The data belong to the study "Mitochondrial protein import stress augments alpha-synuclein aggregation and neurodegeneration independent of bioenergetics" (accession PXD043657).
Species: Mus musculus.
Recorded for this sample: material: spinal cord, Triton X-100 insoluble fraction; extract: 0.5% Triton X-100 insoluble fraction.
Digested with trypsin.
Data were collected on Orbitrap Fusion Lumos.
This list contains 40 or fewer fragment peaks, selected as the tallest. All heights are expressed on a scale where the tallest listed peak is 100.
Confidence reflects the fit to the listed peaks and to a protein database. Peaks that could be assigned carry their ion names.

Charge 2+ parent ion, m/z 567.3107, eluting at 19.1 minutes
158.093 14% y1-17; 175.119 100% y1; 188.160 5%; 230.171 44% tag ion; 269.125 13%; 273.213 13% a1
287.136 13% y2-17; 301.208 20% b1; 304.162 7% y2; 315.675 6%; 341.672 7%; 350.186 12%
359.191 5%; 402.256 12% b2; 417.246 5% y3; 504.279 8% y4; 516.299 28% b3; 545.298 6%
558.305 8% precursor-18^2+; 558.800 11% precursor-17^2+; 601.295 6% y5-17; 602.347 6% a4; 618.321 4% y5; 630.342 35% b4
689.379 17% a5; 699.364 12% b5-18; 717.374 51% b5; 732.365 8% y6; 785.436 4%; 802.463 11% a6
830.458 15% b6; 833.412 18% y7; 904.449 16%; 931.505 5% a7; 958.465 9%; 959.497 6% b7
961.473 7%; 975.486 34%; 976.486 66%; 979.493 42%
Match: (+229.16)-ATNNSLER
Match confidence: very strong
Modified residues: a TMT 6/10/11-plex tag on the N-terminus | Molecular formula: C43[13C]4H81N14[15N]O17 | Calculated monoisotopic mass: 1132.6039 Da | Precursor error: +2.6 ppm | Intensity explained: 67% | Bonds covered: 7 of 7 | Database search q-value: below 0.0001 | Protein: Ubiquitin carboxyl-terminal hydrolase 5 (Usp5, P56399) | Position in protein: 747-754 | Taxon: Mus musculus | Order taken from the database: none